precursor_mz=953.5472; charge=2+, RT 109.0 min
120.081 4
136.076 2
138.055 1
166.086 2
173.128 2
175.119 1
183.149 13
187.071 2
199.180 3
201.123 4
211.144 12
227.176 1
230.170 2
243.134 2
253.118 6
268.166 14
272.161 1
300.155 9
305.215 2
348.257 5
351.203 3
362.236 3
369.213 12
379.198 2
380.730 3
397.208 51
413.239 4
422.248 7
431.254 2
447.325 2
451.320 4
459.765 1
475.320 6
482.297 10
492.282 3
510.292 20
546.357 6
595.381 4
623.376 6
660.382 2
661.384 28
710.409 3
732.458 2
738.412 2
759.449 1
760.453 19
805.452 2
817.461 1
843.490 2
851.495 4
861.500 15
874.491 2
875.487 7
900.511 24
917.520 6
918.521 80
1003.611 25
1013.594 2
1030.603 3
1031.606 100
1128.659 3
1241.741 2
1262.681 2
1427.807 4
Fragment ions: 166.086 y1+; 253.118 y2+; 875.487 y8+; 362.236 b1+; 475.320 b2+; 546.357 b3+; 661.384 b4+; 760.453 b5+; 861.500 b6+; 918.521 b7+; 1031.606 b8+; 1128.659 b9+; 1241.741 b10+; 1427.807 b12+; 843.490 b6-H2O+; 900.511 b7-H2O+; 1013.594 b8-H2O+; 447.325 a2+; 732.458 a5+; 1003.611 a8+; 173.128 int(VT-CO); 183.149 int(IP-CO); 187.071 int(AD); 199.180 int(II-CO); 201.123 int(VT); 211.144 int(IP); 227.176 int(II); 243.134 int(EI); 268.166 int(GIP); 272.161 int(TGI); 300.155 int(IAD); 369.213 int(TGIP); 397.208 int(PLGE); 413.239 int(LGEI); 510.292 int(PLGEI); 623.376 int(PLGEII); 120.081 Imm-F; 305.215 tag ion
Plausible peptides:
  [TMTpro]-GIADVTGIPLGEIISF [0.99]
Formula: C82[13C]7H145N17[15N]2O26 | Calculated mass: 1905.0784 Da | Precursor error: +0.8 ppm | Matched intensity: 87% | Backbone bonds with an ion: 13 of 15 | Protein's organism: Rattus norvegicus | Precursor neutral mass: 1905.080 Da | Residues the ladder does not order: G11-E12

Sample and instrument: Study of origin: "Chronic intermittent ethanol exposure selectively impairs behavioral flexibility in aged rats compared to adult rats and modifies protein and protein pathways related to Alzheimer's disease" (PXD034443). Species of origin: Rattus norvegicus. Sample conditions: material: hippocampus; time: young adult (8 weeks old at start); tmt mix: ethanol gavage and water gavage rats; fraction: 7. Protein cleavage by trypsin. Spectra from Q Exactive HF.